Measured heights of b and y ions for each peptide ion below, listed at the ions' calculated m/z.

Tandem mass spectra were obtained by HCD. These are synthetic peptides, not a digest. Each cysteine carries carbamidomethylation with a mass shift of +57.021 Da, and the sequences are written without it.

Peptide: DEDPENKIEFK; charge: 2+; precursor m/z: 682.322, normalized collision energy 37
245.077 = 100 [b2]
502.774 = 93 [y8^2+]
294.181 = 85 [y2]
147.113 = 56 [y1]
1004.541 = 45 [y8]
778.446 = 34 [y6]
536.308 = 27 [y4]
907.488 = 27 [y7]
360.104 = 26 [b3]
423.224 = 22 [y3]
664.403 = 15 [y5]
560.288 = 7 [y9^2+]
1070.464 = 7 [b9]
1119.568 = 7 [y9]
941.421 = 6 [b8]
457.157 = 5 [b4]
586.199 = 4 [b5]
700.242 = 4 [b6]
828.337 = 3 [b7]
389.727 = 2 [y6^2+]
454.248 = 2 [y7^2+]
624.809 = 1 [y10^2+]

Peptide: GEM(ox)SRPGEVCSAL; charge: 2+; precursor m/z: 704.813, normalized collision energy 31
577.240 = 100 [b5]
959.425 = 73 [b9]
860.357 = 66 [b8]
480.216 = 53 [b9^2+]
203.139 = 47 [y2]
639.266 = 47 [b12^2+]
560.232 = 45 [b10^2+]
603.748 = 42 [b11^2+]
832.387 = 36 [y8]
132.102 = 34 [y1]
1119.456 = 32 [b10]
450.202 = 28 [y4]
1206.488 = 21 [b11]
290.171 = 20 [y3]
187.071 = 17 [b2]
430.682 = 17 [b8^2+]
334.107 = 13 [b3]
1075.520 = 13 [y10]
1277.525 = 11 [b12]
674.293 = 7 [b6]
988.488 = 5 [y9]
421.139 = 4 [b4]
731.314 = 4 [b7]
1222.555 = 4 [y11]
337.650 = 2 [b6^2+]

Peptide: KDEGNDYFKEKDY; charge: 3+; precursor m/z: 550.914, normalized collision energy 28
761.820 = 100 [y12^2+]
182.081 = 70 [y1]
496.740 = 70 [y7^2+]
659.263 = 70 [b6]
297.108 = 40 [y2]
554.246 = 40 [y4]
682.341 = 40 [y5]
829.409 = 40 [y6]
415.208 = 30 [y6^2+]
704.307 = 30 [y11^2+]
735.331 = 30 [b12^2+]
244.129 = 20 [b2]
425.203 = 20 [y3]
613.770 = 20 [b10^2+]
639.786 = 20 [y10^2+]
677.817 = 20 [b11^2+]
822.326 = 20 [b7]
341.674 = 10 [y5^2+]
373.172 = 10 [b3]

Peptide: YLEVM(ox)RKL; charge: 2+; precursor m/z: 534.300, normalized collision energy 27
791.444 = 100 [y6]
277.155 = 48 [b2]
452.768 = 39 [y7^2+]
396.226 = 38 [y6^2+]
662.402 = 36 [y5]
406.197 = 20 [b3]
563.333 = 18 [y4]
468.752 = 12 [b7^2+]
904.528 = 9 [y7]
416.298 = 4 [y3]
132.102 = 3 [y1]
260.197 = 3 [y2]
331.705 = 3 [y5^2+]
505.266 = 3 [b4]
808.402 = 2 [b6]
936.497 = 1 [b7]

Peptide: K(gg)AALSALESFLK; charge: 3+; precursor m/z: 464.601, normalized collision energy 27
623.340 = 100 [y5]
656.373 = 85 [b6]
736.424 = 53 [y6]
494.297 = 45 [y4]
385.219 = 28 [b3]
585.336 = 20 [b5]
894.493 = 20 [y8]
498.303 = 19 [b4]
368.716 = 18 [y6^2+]
807.461 = 18 [y7]
147.113 = 14 [y1]
260.197 = 13 [y2]
769.457 = 12 [b7]
407.265 = 6 [y3]
314.182 = 4 [b2]
404.234 = 2 [y7^2+]

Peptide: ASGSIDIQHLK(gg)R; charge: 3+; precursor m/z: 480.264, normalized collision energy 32
667.400 = 100 [y4]
640.857 = 98 [y10^2+]
795.458 = 84 [y5]
512.288 = 80 [y7^2+]
1023.569 = 57 [y7]
684.373 = 50 [y11^2+]
612.346 = 46 [y9^2+]
530.341 = 45 [y3]
568.830 = 45 [y8^2+]
159.076 = 39 [b2]
417.257 = 32 [y2]
908.542 = 29 [y6]
454.775 = 27 [y6^2+]
175.119 = 24 [y1]
334.204 = 15 [y4^2+]
398.233 = 7 [y5^2+]
1136.653 = 4 [y8]
303.130 = 3 [b4]
216.098 = 2 [b3]

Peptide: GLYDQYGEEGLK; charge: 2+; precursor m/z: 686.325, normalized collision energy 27
1038.474 = 100 [y9]
632.325 = 86 [y6]
795.388 = 84 [y7]
1201.537 = 48 [y10]
923.447 = 38 [y8]
601.272 = 35 [y10^2+]
171.113 = 32 [b2]
334.176 = 18 [b3]
446.261 = 17 [y4]
317.218 = 16 [y3]
147.113 = 11 [y1]
449.203 = 11 [b4]
577.262 = 8 [b5]
462.227 = 6 [y8^2+]
575.304 = 6 [y5]
740.325 = 5 [b6]
260.197 = 4 [y2]
657.814 = 4 [y11^2+]
519.741 = 2 [y9^2+]
926.389 = 2 [b8]
1055.432 = 2 [b9]

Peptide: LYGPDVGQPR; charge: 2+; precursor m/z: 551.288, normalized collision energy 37
825.421 = 100 [y8]
556.320 = 73 [y5]
457.252 = 63 [y4]
671.347 = 43 [y6]
384.704 = 24 [y7^2+]
768.400 = 22 [y7]
272.172 = 19 [y2]
988.485 = 13 [y9]
277.155 = 10 [b2]
175.119 = 4 [y1]
334.176 = 4 [b3]
400.230 = 4 [y3]
413.214 = 3 [y8^2+]

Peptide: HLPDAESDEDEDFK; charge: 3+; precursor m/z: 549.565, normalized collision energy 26
534.267 = 100 [b5]
663.310 = 69 [b6]
984.379 = 54 [y8]
251.150 = 51 [b2]
653.278 = 50 [y5]
782.320 = 43 [y6]
897.347 = 43 [y7]
463.230 = 39 [b4]
294.181 = 31 [y2]
492.693 = 19 [y8^2+]
538.251 = 17 [y4]
147.113 = 14 [y1]
332.158 = 13 [b6^2+]
409.208 = 11 [y3]
865.369 = 10 [b8]
750.342 = 9 [b7]
375.674 = 7 [b7^2+]
267.637 = 5 [b5^2+]
449.177 = 5 [y7^2+]
391.664 = 2 [y6^2+]
994.411 = 2 [b9]
1113.422 = 2 [y9]
1353.508 = 1 [b12]

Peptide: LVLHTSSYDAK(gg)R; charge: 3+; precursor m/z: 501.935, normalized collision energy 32
603.321 = 100 [y4]
488.294 = 62 [y3]
1041.496 = 45 [y8]
589.781 = 32 [y9^2+]
213.160 = 24 [b2]
940.448 = 24 [y7]
417.257 = 23 [y2]
766.384 = 21 [y5]
738.414 = 20 [b7]
695.857 = 19 [y11^2+]
175.119 = 17 [y1]
646.323 = 15 [y10^2+]
853.416 = 15 [y6]
463.303 = 10 [b4]
564.350 = 10 [b5]
1016.505 = 7 [b9]
651.382 = 6 [b6]
302.164 = 4 [y4^2+]
383.696 = 4 [y5^2+]
244.651 = 3 [y3^2+]
508.756 = 3 [b9^2+]
1178.555 = 3 [y9]
901.478 = 2 [b8]

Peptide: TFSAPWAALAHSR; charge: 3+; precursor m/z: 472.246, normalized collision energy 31
504.772 = 100 [y9^2+]
725.405 = 89 [y7]
654.368 = 55 [y6]
470.247 = 37 [y4]
911.485 = 35 [y8]
583.331 = 33 [y5]
249.123 = 20 [b2]
399.210 = 17 [y3]
1008.537 = 15 [y9]
456.246 = 13 [y8^2+]
540.291 = 9 [y10^2+]
262.151 = 7 [y2]
175.119 = 6 [y1]
336.155 = 5 [b3]
583.807 = 5 [y11^2+]
292.169 = 3 [y5^2+]
327.688 = 3 [y6^2+]
363.206 = 3 [y7^2+]
200.109 = 2 [y3^2+]
235.627 = 2 [y4^2+]

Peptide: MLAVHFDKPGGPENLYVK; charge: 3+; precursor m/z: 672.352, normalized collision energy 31
316.169 = 100 [b3]
245.132 = 88 [b2]
800.910 = 86 [y14^2+]
147.113 = 64 [y1]
885.962 = 64 [y16^2+]
1073.563 = 59 [y10]
537.285 = 41 [y10^2+]
732.380 = 39 [y13^2+]
246.181 = 38 [y2]
803.906 = 24 [b15^2+]
850.444 = 22 [y15^2+]
552.296 = 20 [b5]
747.364 = 20 [b14^2+]
976.510 = 19 [y9]
409.245 = 18 [y3]
942.487 = 18 [b8]
699.365 = 16 [b6]
814.392 = 14 [b7]
862.467 = 14 [y7]
919.488 = 14 [y8]
885.438 = 12 [b16^2+]
658.846 = 11 [y12^2+]
415.237 = 9 [b4]
1316.684 = 9 [y12]
431.737 = 8 [y7^2+]
601.332 = 8 [y11^2+]
636.372 = 8 [y5]
1201.658 = 8 [y11]
690.342 = 7 [b13^2+]
1463.753 = 7 [y13]
522.329 = 5 [y4]
520.273 = 4 [b9^2+]
577.295 = 4 [b11^2+]
625.821 = 3 [b12^2+]
765.414 = 3 [y6]
934.972 = 3 [b17^2+]